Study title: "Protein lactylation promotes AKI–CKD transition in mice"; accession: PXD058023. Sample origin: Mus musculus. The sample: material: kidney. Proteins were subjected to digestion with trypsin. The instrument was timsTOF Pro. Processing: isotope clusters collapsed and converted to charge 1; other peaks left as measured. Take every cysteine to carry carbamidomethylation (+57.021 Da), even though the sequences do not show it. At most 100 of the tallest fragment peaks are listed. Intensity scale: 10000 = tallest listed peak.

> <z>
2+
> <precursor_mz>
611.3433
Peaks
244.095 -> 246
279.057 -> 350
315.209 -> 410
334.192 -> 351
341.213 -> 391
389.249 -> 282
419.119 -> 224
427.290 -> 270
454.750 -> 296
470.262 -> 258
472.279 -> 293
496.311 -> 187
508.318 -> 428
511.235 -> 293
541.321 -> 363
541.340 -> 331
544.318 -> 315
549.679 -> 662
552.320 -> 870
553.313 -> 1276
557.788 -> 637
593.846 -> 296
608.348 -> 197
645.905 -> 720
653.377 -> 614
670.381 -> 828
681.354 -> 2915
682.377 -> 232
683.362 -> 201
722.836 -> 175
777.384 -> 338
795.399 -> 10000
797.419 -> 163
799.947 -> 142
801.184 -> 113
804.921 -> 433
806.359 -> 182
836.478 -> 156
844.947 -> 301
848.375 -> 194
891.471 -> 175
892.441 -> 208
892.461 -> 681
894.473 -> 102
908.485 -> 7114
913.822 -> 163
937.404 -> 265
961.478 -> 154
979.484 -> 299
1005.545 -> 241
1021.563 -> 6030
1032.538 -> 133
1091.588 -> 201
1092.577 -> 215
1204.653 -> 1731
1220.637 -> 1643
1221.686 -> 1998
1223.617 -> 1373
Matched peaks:
y2 +K(+86.04)R: 389.249
y3 +Y: 552.320
y4 +E: 681.354
y5 +N: 795.399
y6 +L: 908.485
y6^2: 454.750
y7 +I: 1021.563
b4: 427.290
b5 +N: 541.340
b6 +E: 670.381
y5-H2O: 777.384
y6-NH3: 891.471
p: 1221.686
internal NE: 244.095
internal ILNE: 470.262
Best match: SIILNEYK(+86.04)R
Match probability: 90%
Competing matches: none
Modifications: hydroxyisobutyrylation on K8 | Elemental formula: C55H92N14O17 | Calculated mass: 1220.6765 Da | Precursor mass error: -3.6 ppm | Bonds covered: 6 of 8 | Residues the ladder does not order: S1-I2, K8-R9